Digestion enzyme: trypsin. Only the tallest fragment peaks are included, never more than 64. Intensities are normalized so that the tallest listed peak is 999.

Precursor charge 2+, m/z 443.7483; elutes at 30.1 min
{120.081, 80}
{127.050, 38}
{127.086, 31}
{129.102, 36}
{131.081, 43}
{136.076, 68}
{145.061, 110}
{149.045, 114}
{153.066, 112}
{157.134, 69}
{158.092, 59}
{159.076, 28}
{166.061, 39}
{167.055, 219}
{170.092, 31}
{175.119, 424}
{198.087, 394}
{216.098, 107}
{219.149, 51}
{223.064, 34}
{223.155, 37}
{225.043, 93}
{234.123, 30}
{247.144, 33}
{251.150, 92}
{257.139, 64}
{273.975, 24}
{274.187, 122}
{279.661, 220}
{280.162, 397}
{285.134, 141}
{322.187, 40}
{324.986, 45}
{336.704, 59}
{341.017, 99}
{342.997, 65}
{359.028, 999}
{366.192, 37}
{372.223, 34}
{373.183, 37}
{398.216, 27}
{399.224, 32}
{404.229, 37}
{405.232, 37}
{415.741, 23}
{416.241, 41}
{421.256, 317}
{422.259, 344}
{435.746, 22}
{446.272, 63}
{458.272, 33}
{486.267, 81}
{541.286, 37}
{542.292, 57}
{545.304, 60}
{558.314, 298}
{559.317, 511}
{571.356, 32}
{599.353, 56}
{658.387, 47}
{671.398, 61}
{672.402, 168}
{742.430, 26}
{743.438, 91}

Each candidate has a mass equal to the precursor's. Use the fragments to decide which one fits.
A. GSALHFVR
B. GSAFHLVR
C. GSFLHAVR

It is A, GSALHFVR. Tally of matched b and y ions: 9 for A, 6 for B and 4 for C.

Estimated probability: 0.99
Identified fragments:
imm F 120.081
b(2)-H2O 127.050
b(2) 145.061
y(1)-NH3 158.092
y(1) 175.119
b(3)-H2O 198.087
b(3) 216.098
y(2) 274.187
y(4)++ 279.661
int. ALH 322.187
int. LHF 398.216
y(3)-NH3 404.229
y(3) 421.256
y(4)-NH3 541.286
y(4) 558.314
y(5) 671.398
y(6) 742.430